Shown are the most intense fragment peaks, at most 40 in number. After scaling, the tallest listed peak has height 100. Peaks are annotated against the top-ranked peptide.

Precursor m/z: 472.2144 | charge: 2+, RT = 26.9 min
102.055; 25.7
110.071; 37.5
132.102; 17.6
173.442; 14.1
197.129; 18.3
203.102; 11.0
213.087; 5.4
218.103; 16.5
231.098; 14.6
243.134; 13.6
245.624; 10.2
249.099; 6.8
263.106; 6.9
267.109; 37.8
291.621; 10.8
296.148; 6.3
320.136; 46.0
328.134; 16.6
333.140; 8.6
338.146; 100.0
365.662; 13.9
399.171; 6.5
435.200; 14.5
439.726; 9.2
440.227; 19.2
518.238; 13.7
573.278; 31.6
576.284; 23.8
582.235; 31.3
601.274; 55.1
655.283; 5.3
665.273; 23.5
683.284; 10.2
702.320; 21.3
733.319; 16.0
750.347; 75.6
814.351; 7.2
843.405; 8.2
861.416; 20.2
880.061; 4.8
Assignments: y1 +I = 132.102, b2 +HE = 267.109, b3 +A = 338.146, b4 +P = 435.200, b4 2+ = 218.103, b5 +M[Oxidation] = 582.235, b5 2+ = 291.621, b6 +T = 683.284, y2-H2O = 243.134, b2-H2O = 249.099, b3-H2O = 320.136, b5-CH4SO = 518.238, b6-H2O = 665.273, b6-H2O 2+ = 333.140, int. TE-CO = 203.102, int. TE-H2O = 213.087, int. TE = 231.098, immonium E = 102.055, immonium H = 110.071
Best match: HEAPM[Oxidation]TEI [0.99]
Molecular formula: C39H62N10O15S; Calculated mass: 942.4117 Da; Matched intensity: 53%; Bonds covered: 6 of 7; Precursor neutral mass: 942.414 Da

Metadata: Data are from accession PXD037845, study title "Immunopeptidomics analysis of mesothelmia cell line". Sample organism: Homo sapiens. Protease: none. Instrument for these spectra: Orbitrap Fusion.